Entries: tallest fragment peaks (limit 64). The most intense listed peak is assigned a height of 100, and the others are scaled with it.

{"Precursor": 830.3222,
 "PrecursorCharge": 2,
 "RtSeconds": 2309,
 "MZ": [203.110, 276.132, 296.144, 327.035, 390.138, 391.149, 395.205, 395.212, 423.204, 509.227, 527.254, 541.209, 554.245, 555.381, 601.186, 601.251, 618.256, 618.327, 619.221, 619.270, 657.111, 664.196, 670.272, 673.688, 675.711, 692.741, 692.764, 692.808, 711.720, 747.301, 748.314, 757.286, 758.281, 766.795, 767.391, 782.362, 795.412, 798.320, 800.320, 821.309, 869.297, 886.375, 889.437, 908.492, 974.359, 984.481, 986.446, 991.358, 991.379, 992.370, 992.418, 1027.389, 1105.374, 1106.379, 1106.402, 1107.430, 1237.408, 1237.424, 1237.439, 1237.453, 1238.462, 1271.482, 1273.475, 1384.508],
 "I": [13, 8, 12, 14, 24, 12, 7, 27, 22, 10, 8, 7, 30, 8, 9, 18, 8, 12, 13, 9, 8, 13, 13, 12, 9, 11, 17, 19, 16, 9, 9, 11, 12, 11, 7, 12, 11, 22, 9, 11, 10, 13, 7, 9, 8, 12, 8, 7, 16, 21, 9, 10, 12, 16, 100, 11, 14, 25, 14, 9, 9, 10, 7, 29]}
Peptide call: GAFFMDEDEEVY(ph)K
Confidence in the match: 99%
Elemental formula: C71H99N14O28PS
Calculated mass: 1658.6212 Da
Bond coverage: 8 of 12
Protein: Microfibrillar-associated protein 1 (MFAP1, P55081)
Protein positions: 345-357
Taxon: Homo sapiens
Observed mass: 1658.630 Da
Ion assignments: 390.138 y2 | 618.256 y4 | 747.301 y5 | 991.358 y7 | 1106.402 y8 | 1237.439 y9 | 619.221 y9 2+ | 1384.508 y10 | 692.764 y10 2+ | 276.132 b3 | 423.204 b4 | 554.245 b5 | 798.320 b7 | 757.286 y11-H2O 2+ | 395.212 a4 | 821.309 parent-H2O 2+

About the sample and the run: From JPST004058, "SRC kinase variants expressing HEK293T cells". Material from Homo sapiens was analysed. The sample: strain: HEK293T; material: cell lysate; extract: TiO2 phosphopeptide enrichment. For digestion, trypsin was used.